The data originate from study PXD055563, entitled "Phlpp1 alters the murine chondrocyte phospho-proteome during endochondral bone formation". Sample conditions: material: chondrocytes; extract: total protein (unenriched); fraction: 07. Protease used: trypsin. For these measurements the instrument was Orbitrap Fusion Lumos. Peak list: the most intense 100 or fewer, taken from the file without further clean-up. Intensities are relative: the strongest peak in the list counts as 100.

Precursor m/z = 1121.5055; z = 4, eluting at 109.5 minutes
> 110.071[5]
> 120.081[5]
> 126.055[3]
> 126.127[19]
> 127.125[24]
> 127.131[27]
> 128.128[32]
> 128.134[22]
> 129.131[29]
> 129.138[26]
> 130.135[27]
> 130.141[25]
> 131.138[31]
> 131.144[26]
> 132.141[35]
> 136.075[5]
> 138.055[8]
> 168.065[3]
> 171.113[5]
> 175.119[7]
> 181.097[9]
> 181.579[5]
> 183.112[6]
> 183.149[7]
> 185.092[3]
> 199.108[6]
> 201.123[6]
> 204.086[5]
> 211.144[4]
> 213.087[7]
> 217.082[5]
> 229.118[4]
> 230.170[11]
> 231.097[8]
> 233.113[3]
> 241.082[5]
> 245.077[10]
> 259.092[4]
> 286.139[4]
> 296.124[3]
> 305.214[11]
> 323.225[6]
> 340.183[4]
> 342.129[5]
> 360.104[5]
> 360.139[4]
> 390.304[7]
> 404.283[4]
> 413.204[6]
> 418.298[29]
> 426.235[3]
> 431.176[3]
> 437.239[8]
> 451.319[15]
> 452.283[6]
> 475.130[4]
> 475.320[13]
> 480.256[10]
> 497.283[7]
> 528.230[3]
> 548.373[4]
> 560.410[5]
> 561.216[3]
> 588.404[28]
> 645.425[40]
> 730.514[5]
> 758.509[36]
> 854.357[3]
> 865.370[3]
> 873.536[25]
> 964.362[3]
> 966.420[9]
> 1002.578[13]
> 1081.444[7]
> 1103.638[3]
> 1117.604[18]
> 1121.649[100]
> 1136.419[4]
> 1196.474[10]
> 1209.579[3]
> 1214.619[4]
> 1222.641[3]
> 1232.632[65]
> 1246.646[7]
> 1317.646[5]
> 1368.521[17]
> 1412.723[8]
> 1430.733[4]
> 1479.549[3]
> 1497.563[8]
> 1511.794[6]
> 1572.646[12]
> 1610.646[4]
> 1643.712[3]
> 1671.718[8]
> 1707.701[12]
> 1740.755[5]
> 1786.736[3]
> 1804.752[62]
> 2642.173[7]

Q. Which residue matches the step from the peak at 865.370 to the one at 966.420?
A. The spacing of 101.050 matches threonine (T), whose residue mass is 101.048.

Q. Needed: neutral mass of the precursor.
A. 4481.993 Da, which is the difference m/z − 1.00728 multiplied by 4.

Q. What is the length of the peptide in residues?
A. It contains 39 residues.

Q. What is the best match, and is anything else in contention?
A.
* [+304.2071]-LGLGIDEDDPTVDDTSAAVTEEMPPLEGDDDTSRMEEVD, confident, 99%

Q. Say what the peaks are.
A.
reporter	126.127
reporter	127.125
reporter	127.131
reporter	128.128
reporter	128.134
reporter	129.131
reporter	129.138
reporter	130.135
reporter	130.141
reporter	131.138
reporter	131.144
reporter	132.141
int GL	171.113
int PT-H2O	181.097
int TV-H2O	183.112
int PL-CO	183.149
int DP-CO	185.092
int PT	199.108
int TV	201.123
int PL	211.144
int DP	213.087
int DT	217.082
int ID	229.118
int TE	231.097
y2	233.113
int EE-H2O	241.082
int DE	245.077
int EE	259.092
int GID	286.139
intact tag	305.214
int TEE-H2O	342.129
int DED	360.104
int TEE	360.139
a1	390.304
int DPTV	413.204
b1	418.298
int TVDD	431.176
int PPLE	437.239
int DEDD	475.130
b2	475.320
int PTVDD	528.230
a3	560.410
b3	588.404
b4	645.425
a5	730.514
b5	758.509
y15(2+)	854.357
y7	865.370
b6	873.536
y8	966.420
b7	1002.578
y9	1081.444
b8	1117.604
y10	1196.474
b9-H2O	1214.619
b9	1232.632
y12	1368.521
b11-H2O	1412.723
b11	1430.733
y13-H2O	1479.549
y13	1497.563
b12-H2O	1511.794
y14	1610.646
y15	1707.701
y16-H2O	1786.736
y16	1804.752

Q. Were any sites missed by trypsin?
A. The sequence shows 1: after R34.

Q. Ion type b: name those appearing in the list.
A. b1, b2, b3, b4, b5, b6, b7, b8, b9 and b11.